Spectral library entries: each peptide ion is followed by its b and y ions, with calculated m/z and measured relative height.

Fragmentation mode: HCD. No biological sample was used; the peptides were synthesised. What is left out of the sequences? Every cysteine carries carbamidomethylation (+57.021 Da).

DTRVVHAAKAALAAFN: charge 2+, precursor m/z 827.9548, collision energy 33
1) '133.061': 330 [y1]
2) '280.129': 333 [y2]
3) '373.183': 74 [b3]
4) '425.730': 111 [b8 2+]
5) '472.251': 105 [b4]
6) '489.778': 111 [b9 2+]
7) '525.296': 445 [b10 2+]
8) '560.815': 790 [b11 2+]
9) '571.320': 318 [b5]
10) '617.357': 741 [b12 2+]
11) '652.875': 999 [b13 2+]
12) '688.394': 940 [b14 2+]
13) '708.379': 417 [b6]
14) '761.928': 616 [b15 2+]
15) '770.441': 263 [y15 2+]
16) '779.416': 366 [b7]
17) '805.457': 72 [y8]
18) '850.453': 446 [b8]
19) '978.548': 197 [b9]
20) '1049.585': 236 [b10]
21) '1120.622': 228 [b11]
22) '1233.706': 163 [b12]
23) '1304.743': 97 [b13]
24) '1375.781': 119 [b14]

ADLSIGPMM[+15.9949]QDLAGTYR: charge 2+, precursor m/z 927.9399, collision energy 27
1) '175.119': 137 [y1]
2) '300.155': 165 [b3]
3) '387.187': 322 [b4]
4) '496.251': 161 [y4]
5) '567.289': 160 [y5]
6) '649.797': 359 [y11 2+]
7) '678.308': 568 [y12 2+]
8) '680.373': 116 [y6]
9) '734.850': 211 [y13 2+]
10) '778.366': 143 [y14 2+]
11) '923.458': 150 [y8]
12) '1070.494': 99 [y9]
13) '1298.587': 385 [y11]
14) '1355.608': 999 [y12]
15) '1468.692': 134 [y13]

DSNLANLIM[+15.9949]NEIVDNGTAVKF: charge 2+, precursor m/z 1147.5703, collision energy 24
1) '294.181': 999 [y2]
2) '317.109': 280 [b3]
3) '393.250': 238 [y3]
4) '430.193': 431 [b4]
5) '464.287': 311 [y4]
6) '501.230': 467 [b5]
7) '565.334': 84 [y5]
8) '615.273': 228 [b6]
9) '622.356': 311 [y6]
10) '728.357': 928 [b7]
11) '736.399': 353 [y7]
12) '783.895': 40 [y14 2+]
13) '841.441': 349 [b8]
14) '851.426': 972 [y8]
15) '897.459': 121 [y16 2+]
16) '932.977': 146 [y17 2+]
17) '950.494': 746 [y9]
18) '988.477': 147 [b9]
19) '989.519': 105 [y18 2+]
20) '1046.541': 117 [y19 2+]
21) '1063.578': 384 [y10]
22) '1065.031': 45 [b20 2+]
23) '1090.057': 50 [y20 2+]
24) '1192.621': 173 [y11]
25) '1231.562': 193 [b11]
26) '1306.664': 305 [y12]
27) '1344.646': 103 [b12]
28) '1443.715': 77 [b13]
29) '1453.699': 527 [y13]
30) '1566.783': 215 [y14]

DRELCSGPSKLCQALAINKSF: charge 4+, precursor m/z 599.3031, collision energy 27
1) '166.086': 280 [y1]
2) '253.118': 27 [y2]
3) '272.135': 17 [b2]
4) '304.674': 36 [y5 2+]
5) '337.650': 79 [b5 2+]
6) '340.192': 48 [y6 2+]
7) '381.166': 39 [b6 2+]
8) '381.213': 73 [y3]
9) '396.734': 70 [y7 2+]
10) '401.178': 59 [b3]
11) '409.677': 95 [b7 2+]
12) '468.552': 25 [b12 3+]
13) '495.256': 289 [y4]
14) '511.238': 143 [b13 3+]
15) '514.262': 194 [b4]
16) '526.289': 50 [y14 3+]
17) '534.917': 227 [b14 3+]
18) '574.307': 25 [y16 3+]
19) '576.298': 52 [y10 2+]
20) '608.340': 409 [y5]
21) '622.309': 88 [b11 2+]
22) '674.293': 160 [b5]
23) '679.377': 999 [y6]
24) '702.324': 234 [b12 2+]
25) '740.403': 40 [y13 2+]
26) '761.325': 104 [b6]
27) '766.353': 485 [b13 2+]
28) '788.929': 185 [y14 2+]
29) '792.461': 289 [y7]
30) '801.872': 774 [b14 2+]
31) '817.440': 105 [y15 2+]
32) '818.346': 177 [b7]
33) '858.414': 175 [b15 2+]
34) '860.956': 78 [y16 2+]
35) '863.499': 62 [y8]
36) '893.932': 85 [b16 2+]
37) '997.514': 50 [y18 2+]
38) '1002.431': 81 [b9]

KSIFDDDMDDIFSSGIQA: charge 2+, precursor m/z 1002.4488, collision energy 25
1) '218.114': 999 [y2]
2) '331.198': 151 [y3]
3) '388.219': 68 [y4]
4) '475.251': 240 [y5]
5) '562.283': 222 [y6]
6) '648.277': 122 [b11 2+]
7) '706.341': 87 [b6]
8) '709.352': 321 [y7]
9) '721.811': 191 [b12 2+]
10) '765.327': 157 [b13 2+]
11) '837.354': 181 [b15 2+]
12) '893.896': 156 [b16 2+]
13) '1182.462': 157 [b10]
14) '1295.546': 384 [b11]
15) '1442.614': 197 [b12]

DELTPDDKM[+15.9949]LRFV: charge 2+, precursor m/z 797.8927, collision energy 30
1) '245.077': 999 [b2]
2) '358.161': 503 [b3]
3) '421.256': 61 [y3]
4) '459.209': 324 [b4]
5) '462.752': 69 [y7 2+]
6) '520.266': 46 [y8 2+]
7) '534.340': 61 [y4]
8) '568.792': 855 [y9 2+]
9) '619.316': 304 [y10 2+]
10) '665.819': 32 [b11 2+]
11) '675.858': 77 [y11 2+]
12) '681.375': 99 [y5]
13) '740.379': 107 [y12 2+]
14) '809.470': 130 [y6]
15) '924.497': 130 [y7]
16) '1039.524': 75 [y8]
17) '1136.577': 888 [y9]
18) '1237.625': 162 [y10]

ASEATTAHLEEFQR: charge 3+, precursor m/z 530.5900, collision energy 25
1) '159.076': 333 [b2]
2) '175.119': 28 [y1]
3) '288.119': 96 [b3]
4) '303.178': 15 [y2]
5) '359.156': 53 [b4]
6) '385.177': 15 [b8 2+]
7) '411.211': 39 [y6 2+]
8) '450.246': 40 [y3]
9) '479.741': 115 [y7 2+]
10) '506.241': 28 [b10 2+]
11) '515.259': 138 [y8 2+]
12) '565.783': 235 [y9 2+]
13) '579.289': 44 [y4]
14) '616.307': 616 [y10 2+]
15) '651.826': 999 [y11 2+]
16) '708.326': 91 [b13 2+]
17) '708.331': 91 [y5]
18) '716.347': 928 [y12 2+]
19) '759.863': 347 [y13 2+]
20) '821.415': 54 [y6]
21) '958.474': 42 [y7]
22) '1029.511': 14 [y8]

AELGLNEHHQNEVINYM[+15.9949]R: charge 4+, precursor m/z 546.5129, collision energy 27
1) '175.119': 32 [y1]
2) '201.087': 539 [b2]
3) '243.112': 27 [y3 2+]
4) '300.134': 35 [y4 2+]
5) '314.171': 52 [b3]
6) '322.154': 71 [y2]
7) '356.676': 90 [y5 2+]
8) '371.193': 14 [b4]
9) '415.199': 10 [b11 3+]
10) '458.213': 179 [b12 3+]
11) '484.277': 11 [b5]
12) '485.218': 233 [y3]
13) '491.236': 15 [b13 3+]
14) '565.273': 25 [b10 2+]
15) '567.258': 24 [y13 3+]
16) '591.782': 14 [y9 2+]
17) '599.261': 833 [y4]
18) '604.953': 34 [y14 3+]
19) '621.299': 11 [b16 3+]
20) '623.960': 237 [y15 3+]
21) '660.312': 23 [y10 2+]
22) '661.655': 653 [y16 3+]
23) '686.816': 999 [b12 2+]
24) '704.669': 79 [y17 3+]
25) '712.345': 452 [y5]
26) '727.362': 40 [b7]
27) '728.841': 79 [y11 2+]
28) '736.350': 880 [b13 2+]
29) '792.892': 87 [b14 2+]
30) '811.413': 79 [y6]
31) '849.913': 40 [b15 2+]
32) '850.384': 98 [y13 2+]
33) '864.421': 10 [b8]
34) '906.926': 12 [y14 2+]
35) '931.445': 12 [b16 2+]
36) '935.437': 55 [y15 2+]
37) '940.456': 26 [y7]
38) '1054.499': 14 [y8]

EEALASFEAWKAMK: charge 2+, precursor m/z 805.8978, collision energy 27
1) '147.113': 144 [y1]
2) '259.092': 196 [b2]
3) '278.153': 105 [y2]
4) '330.130': 642 [b3]
5) '349.190': 205 [y3]
6) '443.214': 210 [b4]
7) '477.285': 171 [y4]
8) '514.251': 134 [b5]
9) '549.276': 29 [y9 2+]
10) '584.795': 137 [y10 2+]
11) '601.283': 28 [b6]
12) '641.337': 159 [y11 2+]
13) '663.365': 145 [y5]
14) '667.325': 21 [b12 2+]
15) '676.855': 440 [y12 2+]
16) '734.402': 204 [y6]
17) '863.444': 296 [y7]
18) '877.394': 27 [b8]
19) '948.431': 55 [b9]
20) '1010.513': 358 [y8]
21) '1097.545': 999 [y9]
22) '1134.510': 24 [b10]
23) '1168.582': 953 [y10]
24) '1262.605': 21 [b11]
25) '1281.666': 194 [y11]
26) '1333.642': 69 [b12]
27) '1352.703': 136 [y12]
28) '1464.683': 58 [b13]

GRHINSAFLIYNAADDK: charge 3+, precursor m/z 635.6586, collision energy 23
1) '147.113': 16 [y1]
2) '262.140': 23 [y2]
3) '333.178': 84 [b6 2+]
4) '368.696': 335 [b7 2+]
5) '377.167': 29 [y3]
6) '398.677': 35 [y7 2+]
7) '442.230': 698 [b8 2+]
8) '448.204': 63 [y4]
9) '455.219': 122 [y8 2+]
10) '498.772': 999 [b9 2+]
11) '511.761': 67 [y9 2+]
12) '519.241': 111 [y5]
13) '555.314': 551 [b10 2+]
14) '585.295': 61 [y10 2+]
15) '633.284': 254 [y6]
16) '636.846': 117 [b11 2+]
17) '693.867': 38 [b12 2+]
18) '729.386': 61 [b13 2+]
19) '736.385': 224 [b7]
20) '764.905': 37 [b14 2+]
21) '796.347': 934 [y7]
22) '822.418': 27 [b15 2+]
23) '883.453': 314 [b8]
24) '909.431': 575 [y8]
25) '996.537': 258 [b9]
26) '1022.515': 215 [y9]
27) '1109.621': 71 [b10]
28) '1169.584': 103 [y10]

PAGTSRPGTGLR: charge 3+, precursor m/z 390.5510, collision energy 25
1) '169.097': 85 [b2]
2) '175.119': 19 [y1]
3) '226.119': 8 [b3]
4) '285.653': 16 [b6 2+]
5) '300.677': 12 [y6 2+]
6) '345.224': 8 [y3]
7) '422.243': 27 [y8 2+]
8) '472.767': 36 [y9 2+]
9) '501.278': 751 [y10 2+]
10) '536.797': 999 [y11 2+]
11) '600.346': 41 [y6]

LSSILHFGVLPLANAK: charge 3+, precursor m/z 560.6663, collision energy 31
1) '147.113': 117 [y1]
2) '201.123': 261 [b2]
3) '218.150': 63 [y2]
4) '288.155': 53 [b3]
5) '307.187': 492 [y6 2+]
6) '332.193': 99 [y3]
7) '363.729': 48 [y7 2+]
8) '403.230': 137 [y4]
9) '477.774': 29 [b9 2+]
10) '516.314': 136 [y5]
11) '583.838': 252 [y11 2+]
12) '613.367': 999 [y6]
13) '640.380': 120 [y12 2+]
14) '651.382': 34 [b6]
15) '726.451': 148 [y7]
16) '740.438': 479 [y14 2+]
17) '783.954': 659 [y15 2+]
18) '798.451': 39 [b7]
19) '825.519': 25 [y8]
20) '855.472': 96 [b8]
21) '882.541': 255 [y9]
22) '954.541': 318 [b9]
23) '1029.609': 172 [y10]
24) '1067.625': 72 [b10]
25) '1166.668': 39 [y11]

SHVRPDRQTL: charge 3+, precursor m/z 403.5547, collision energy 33
1) '132.102': 46 [y1]
2) '225.098': 342 [b2]
3) '233.150': 34 [y2]
4) '240.638': 41 [b4 2+]
5) '289.164': 6 [b5 2+]
6) '324.167': 40 [b3]
7) '346.677': 15 [b6 2+]
8) '365.198': 33 [y6 2+]
9) '424.728': 46 [b7 2+]
10) '443.249': 101 [y7 2+]
11) '488.757': 11 [b8 2+]
12) '492.783': 999 [y8 2+]
13) '517.309': 85 [y4]
14) '561.312': 185 [y9 2+]
15) '632.336': 14 [y5]
16) '692.347': 15 [b6]
17) '729.389': 267 [y6]

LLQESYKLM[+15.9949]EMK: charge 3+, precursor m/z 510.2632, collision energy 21
1) '147.113': 5 [y1]
2) '227.175': 202 [b2]
3) '278.153': 30 [y2]
4) '355.234': 33 [b3]
5) '398.209': 5 [y6 2+]
6) '479.740': 16 [y7 2+]
7) '484.277': 13 [b4]
8) '488.279': 6 [b8 2+]
9) '523.256': 53 [y8 2+]
10) '587.778': 153 [y9 2+]
11) '626.318': 4 [b10 2+]
12) '651.807': 999 [y10 2+]
13) '708.349': 307 [y11 2+]
14) '1045.506': 5 [y8]